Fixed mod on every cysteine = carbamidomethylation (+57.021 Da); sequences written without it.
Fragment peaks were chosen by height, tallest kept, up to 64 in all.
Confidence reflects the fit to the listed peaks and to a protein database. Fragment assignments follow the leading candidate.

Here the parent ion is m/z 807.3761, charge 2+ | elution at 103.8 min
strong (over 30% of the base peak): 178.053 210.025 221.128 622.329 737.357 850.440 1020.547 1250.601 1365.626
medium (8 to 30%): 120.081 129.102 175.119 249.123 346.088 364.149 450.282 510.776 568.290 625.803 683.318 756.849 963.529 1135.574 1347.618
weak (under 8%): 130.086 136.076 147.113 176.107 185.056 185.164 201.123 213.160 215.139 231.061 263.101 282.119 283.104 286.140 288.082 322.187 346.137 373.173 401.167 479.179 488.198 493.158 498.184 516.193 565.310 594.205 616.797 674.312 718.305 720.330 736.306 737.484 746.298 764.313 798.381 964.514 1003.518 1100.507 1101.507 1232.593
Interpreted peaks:
ion	m/z
F immonium	120.081
y1	175.119
a2	221.128
int DN[+0.9840]	231.061
b2	249.123
int FD	263.101
int DGL	286.140
int N[+0.9840]DG	288.082
y2	322.187
int DN[+0.9840]D	346.088
b3-H2O	346.137
b3	364.149
int N[+0.9840]DGL	401.167
y3	450.282
b4	479.179
int FDN[+0.9840]D	493.158
y9^2	510.776
y4	565.310
y10^2	568.290
b5	594.205
y11-H2O^2	616.797
y5	622.329
y11^2	625.803
y12-H2O^2	674.312
y12^2	683.318
y6	737.357
b7-H2O	746.298
y13^2	756.849
b7	764.313
y7	850.440
y8	963.529
y9-NH3	1003.518
y9	1020.547
y10	1135.574
y11-H2O	1232.593
y11	1250.601
y12-H2O	1347.618
y12	1365.626
Call: TFDN[+0.9840]DGLIDGDKFR
Reliability: 0.99
Chemical formula: C70H104N18O26; Calculated mass: 1612.7369 Da; Precursor error: +0.5 ppm; Cleavages seen: 13 of 13; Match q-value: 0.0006; Neutral mass: 1612.738 Da

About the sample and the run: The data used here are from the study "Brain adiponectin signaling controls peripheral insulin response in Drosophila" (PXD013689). Organism: Drosophila melanogaster. The sample: material: whole larvae lysate; extract: anti-Myc immunoprecipitation. Enzyme used for proteolysis: trypsin. The mass spectrometer used for acquisition was Q Exactive.